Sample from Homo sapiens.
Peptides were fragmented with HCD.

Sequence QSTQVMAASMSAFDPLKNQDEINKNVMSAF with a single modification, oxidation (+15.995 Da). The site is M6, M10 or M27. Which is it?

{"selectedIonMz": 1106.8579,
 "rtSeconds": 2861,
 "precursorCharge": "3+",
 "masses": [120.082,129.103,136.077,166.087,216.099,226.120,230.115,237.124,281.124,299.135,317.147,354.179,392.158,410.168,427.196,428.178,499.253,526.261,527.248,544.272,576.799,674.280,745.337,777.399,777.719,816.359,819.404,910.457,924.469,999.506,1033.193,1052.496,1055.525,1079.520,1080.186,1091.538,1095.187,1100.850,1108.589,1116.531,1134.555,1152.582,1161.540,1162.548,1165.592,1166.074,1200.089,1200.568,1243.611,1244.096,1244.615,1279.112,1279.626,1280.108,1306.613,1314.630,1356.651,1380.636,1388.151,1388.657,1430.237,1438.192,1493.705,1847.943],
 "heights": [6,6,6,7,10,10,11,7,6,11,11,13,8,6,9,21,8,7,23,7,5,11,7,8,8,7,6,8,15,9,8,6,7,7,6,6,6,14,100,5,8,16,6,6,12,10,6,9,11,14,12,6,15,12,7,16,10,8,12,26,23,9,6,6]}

So it is M6: QSTQVM[Oxidation]AASMSAFDPLKNQDEINKNVMSAF. Looking at y21^2 at 1200.089, y23^2 at 1279.112 and y24^2 at 1314.630, the match is with M6, not with M10. Checked against y16^2 at 924.469, y10 at 1152.582 and y24^2 at 1314.630: M6 fits, no fit for M27.

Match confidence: 99%
Peak identities:
166.09: y1
237.12: y2
910.46: y8
1152.58: y10
576.80: y10^2
819.40: y14^2
1847.94: y16
924.47: y16^2
1055.53: y18^2
1134.56: y20^2
1200.09: y21^2
1279.11: y23^2
1314.63: y24^2
1388.15: y25^2
216.10: b2
317.15: b3
544.27: b5
299.14: b3-18
427.20: b4-18
428.18: b4-17
526.26: b5-18
527.25: b5-17
674.28: b6-17
816.36: b8-17
1100.85: precursor-18^3
230.12: internal-AAS
120.08: imm(F)
1388.66: y25^2+i